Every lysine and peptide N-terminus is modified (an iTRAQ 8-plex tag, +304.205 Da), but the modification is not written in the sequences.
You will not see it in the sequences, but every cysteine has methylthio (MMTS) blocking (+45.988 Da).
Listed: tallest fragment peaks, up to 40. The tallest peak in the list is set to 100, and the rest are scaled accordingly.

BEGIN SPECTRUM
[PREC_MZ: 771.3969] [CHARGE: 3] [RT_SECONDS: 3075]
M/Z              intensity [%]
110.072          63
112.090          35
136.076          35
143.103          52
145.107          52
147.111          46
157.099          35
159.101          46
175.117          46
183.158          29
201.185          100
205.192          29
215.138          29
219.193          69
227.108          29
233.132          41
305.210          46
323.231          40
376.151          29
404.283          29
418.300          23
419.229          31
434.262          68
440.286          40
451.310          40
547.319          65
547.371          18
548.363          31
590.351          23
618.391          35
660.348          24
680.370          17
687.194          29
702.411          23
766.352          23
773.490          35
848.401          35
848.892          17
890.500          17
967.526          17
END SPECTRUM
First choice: unassigned
Precursor neutral mass: 2311.169 Da

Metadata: The sample was sourced from Homo sapiens. The study examines how the proteome of the human lung adenocarcinoma cell line Calu-3 changes on SARS-CoV-2 infection. Infection was done with and without calpeptin, a cysteine protease inhibitor that acts on the viral protease Mpro and on host cathepsin L and calpain. Each sample was fractionated, apparently by cation exchange, and the fractions were analysed by LC-MS/MS. Recorded for this sample: strain: Calu-3; material: cells. Peptides were generated by digestion with trypsin. Spectra were acquired on TripleTOF 5600.